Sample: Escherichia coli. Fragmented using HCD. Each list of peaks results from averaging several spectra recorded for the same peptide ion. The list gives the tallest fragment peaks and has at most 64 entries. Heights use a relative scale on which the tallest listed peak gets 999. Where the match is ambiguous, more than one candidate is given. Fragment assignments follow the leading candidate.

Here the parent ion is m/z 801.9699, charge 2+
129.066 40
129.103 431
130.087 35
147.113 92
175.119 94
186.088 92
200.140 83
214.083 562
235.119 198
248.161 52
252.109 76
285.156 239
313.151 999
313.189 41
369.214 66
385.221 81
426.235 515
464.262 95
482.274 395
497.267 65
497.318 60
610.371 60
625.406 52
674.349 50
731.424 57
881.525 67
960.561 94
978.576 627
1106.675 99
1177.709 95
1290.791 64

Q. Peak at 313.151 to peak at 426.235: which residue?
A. The spacing comes out at 113.084. That corresponds to leucine or isoleucine (L/I), residue mass 113.084.

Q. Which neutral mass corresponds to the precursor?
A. In daltons, 1601.925, from (m/z − 1.00728) × 2.

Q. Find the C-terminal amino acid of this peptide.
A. The residue is lysine (K).

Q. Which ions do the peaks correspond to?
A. 147.113 -> y1, 248.161 -> y2, 385.221 -> y3, 482.274 -> y4, 610.371 -> y5, 881.525 -> y8, 978.576 -> y9, 1106.675 -> y10, 1177.709 -> y11, 1290.791 -> y12, 214.083 -> b2, 313.151 -> b3, 426.235 -> b4, 129.103 -> y1-H2O, 130.087 -> y1-NH3, 464.262 -> y4-H2O, 960.561 -> y9-H2O, 186.088 -> a2, 285.156 -> a3, 200.140 -> int. AK, 235.119 -> int. PH, 369.214 -> int. PGTI

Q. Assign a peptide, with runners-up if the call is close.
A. (fo)-GQVLAKPGTIKPHTK [0.99]

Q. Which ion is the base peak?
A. mz=313.151; ion=b3; description=the first 3 residues (GQV), charge 1+

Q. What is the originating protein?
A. Elongation factor Tu 2 (tufB, P0CE48), residues 290 to 304 (other genes whose proteins hold it: 1).

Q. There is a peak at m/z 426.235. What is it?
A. That's b4 at m/z 426.235, in other words the first 4 residues (GQVL), charge 1+.

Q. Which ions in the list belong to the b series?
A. b2, b3 and b4.